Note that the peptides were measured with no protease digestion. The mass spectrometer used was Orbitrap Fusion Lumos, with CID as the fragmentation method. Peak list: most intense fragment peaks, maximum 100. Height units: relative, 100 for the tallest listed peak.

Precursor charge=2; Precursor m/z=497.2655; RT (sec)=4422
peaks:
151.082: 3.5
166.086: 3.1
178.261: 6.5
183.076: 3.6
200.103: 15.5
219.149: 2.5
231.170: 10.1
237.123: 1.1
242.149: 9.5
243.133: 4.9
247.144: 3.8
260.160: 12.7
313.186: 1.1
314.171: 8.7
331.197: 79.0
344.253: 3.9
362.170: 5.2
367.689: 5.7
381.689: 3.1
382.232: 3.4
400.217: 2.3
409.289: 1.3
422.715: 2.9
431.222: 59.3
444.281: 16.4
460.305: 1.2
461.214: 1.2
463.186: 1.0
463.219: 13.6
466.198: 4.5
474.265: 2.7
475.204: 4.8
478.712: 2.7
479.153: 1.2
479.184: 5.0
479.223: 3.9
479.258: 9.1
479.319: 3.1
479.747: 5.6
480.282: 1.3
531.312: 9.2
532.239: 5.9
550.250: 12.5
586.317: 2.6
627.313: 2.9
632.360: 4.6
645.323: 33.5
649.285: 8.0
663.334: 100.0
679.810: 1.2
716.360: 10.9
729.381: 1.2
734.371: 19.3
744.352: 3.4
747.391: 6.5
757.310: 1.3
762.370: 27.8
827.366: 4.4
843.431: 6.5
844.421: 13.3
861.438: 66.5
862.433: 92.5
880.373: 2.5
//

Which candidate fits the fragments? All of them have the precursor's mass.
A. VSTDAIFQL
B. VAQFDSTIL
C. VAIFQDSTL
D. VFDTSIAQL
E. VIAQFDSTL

Best fit: D

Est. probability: 0.99
Assigned peaks: 260.160 is y2; 331.197 is y3; 444.281 is y4; 531.312 is y5; 632.360 is y6; 747.391 is y7; 247.144 is b2; 362.170 is b3; 463.219 is b4; 550.250 is b5; 663.334 is b6; 734.371 is b7; 862.433 is b8; 242.149 is y2-H2O; 243.133 is y2-NH3; 313.186 is y3-H2O; 314.171 is y3-NH3; 729.381 is y7-H2O; 532.239 is b5-H2O; 645.323 is b6-H2O; 716.360 is b7-H2O; 844.421 is b8-H2O; 219.149 is a2; 200.103 is int AQ; 400.217 is int SIAQ